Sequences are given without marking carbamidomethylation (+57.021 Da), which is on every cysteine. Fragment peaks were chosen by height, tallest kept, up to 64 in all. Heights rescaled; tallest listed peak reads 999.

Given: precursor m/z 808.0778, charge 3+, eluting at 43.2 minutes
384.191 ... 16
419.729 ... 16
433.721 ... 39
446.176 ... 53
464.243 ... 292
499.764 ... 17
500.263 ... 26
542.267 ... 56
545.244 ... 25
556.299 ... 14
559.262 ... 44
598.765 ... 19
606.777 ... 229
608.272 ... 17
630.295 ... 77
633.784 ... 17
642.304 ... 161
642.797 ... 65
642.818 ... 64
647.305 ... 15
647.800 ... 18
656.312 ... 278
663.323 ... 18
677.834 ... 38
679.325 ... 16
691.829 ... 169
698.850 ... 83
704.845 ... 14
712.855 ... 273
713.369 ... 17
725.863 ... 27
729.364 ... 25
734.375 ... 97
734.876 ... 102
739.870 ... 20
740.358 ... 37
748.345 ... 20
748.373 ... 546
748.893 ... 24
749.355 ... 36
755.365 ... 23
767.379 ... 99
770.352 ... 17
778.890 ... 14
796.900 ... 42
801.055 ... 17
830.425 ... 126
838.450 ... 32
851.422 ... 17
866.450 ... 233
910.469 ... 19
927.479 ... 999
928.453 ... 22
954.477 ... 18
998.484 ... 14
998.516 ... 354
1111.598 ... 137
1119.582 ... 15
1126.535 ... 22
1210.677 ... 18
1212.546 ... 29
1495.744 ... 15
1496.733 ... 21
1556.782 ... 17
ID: unknown

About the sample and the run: Taxon: Candidatus Lokiarchaeum ossiferum. Conditions of this sample: material: formaldehyde-crosslinked cell lysate; treatment: IgG beads (control); extract: immunoprecipitation, on-bead digest. Digestion of the proteins employed trypsin. Tandem mass spectra were obtained on timsTOF HT.